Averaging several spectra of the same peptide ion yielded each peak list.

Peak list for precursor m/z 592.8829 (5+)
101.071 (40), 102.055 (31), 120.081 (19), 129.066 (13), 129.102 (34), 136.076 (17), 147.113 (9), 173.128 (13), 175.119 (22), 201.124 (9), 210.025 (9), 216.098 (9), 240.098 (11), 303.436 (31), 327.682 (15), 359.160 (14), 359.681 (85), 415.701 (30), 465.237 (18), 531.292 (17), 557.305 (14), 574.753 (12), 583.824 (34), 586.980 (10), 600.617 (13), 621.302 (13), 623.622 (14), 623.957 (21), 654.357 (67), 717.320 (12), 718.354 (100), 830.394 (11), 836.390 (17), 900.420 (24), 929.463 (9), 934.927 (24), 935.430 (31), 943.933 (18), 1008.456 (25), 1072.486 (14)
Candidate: MRHYEIVFM[Oxidation]VHPDQSEQVPGM[Oxidation]IER (0.90)
PTMs: oxidation on M9 and oxidation on M21
Monoisotopic mass: 2959.3779 Da
Intensity explained: 74%
Cleavages seen: 11 of 23
Source protein: Small ribosomal subunit protein bS6 (rpsF, P02358)
Position in protein: 1-24
Organism: Escherichia coli
Matched peaks:
101.071 40 immonium Q
102.055 31 immonium E
120.081 19 immonium F
129.066 13 unknown
129.102 34 unknown
136.076 17 immonium Y
147.113 9 unknown
173.128 13 unknown
175.119 22 y1
201.124 9 unknown
210.025 9 unknown
216.098 9 internal-QS
240.098 11 unknown
303.436 31 unknown
327.682 15 y6-CH4SO++
359.160 14 b5++
359.681 85 y6++
415.701 30 b6++
465.237 18 b7++
531.292 17 unknown
557.305 14 y5-CH4SO
574.753 12 unknown
583.824 34 unknown
586.980 10 unknown
600.617 13 b14+++
621.302 13 y5
623.622 14 unknown
623.957 21 unknown
654.357 67 y6-CH4SO
717.320 12 b5
718.354 100 y6
830.394 11 b6
836.390 17 b13++
900.420 24 b14++
929.463 9 b7
934.927 24 b15-H2O++
935.430 31 b15-NH3++
943.933 18 b15++
1008.456 25 b16++
1072.486 14 b17++

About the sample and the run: Sample origin: Escherichia coli. The method of fragmentation was HCD.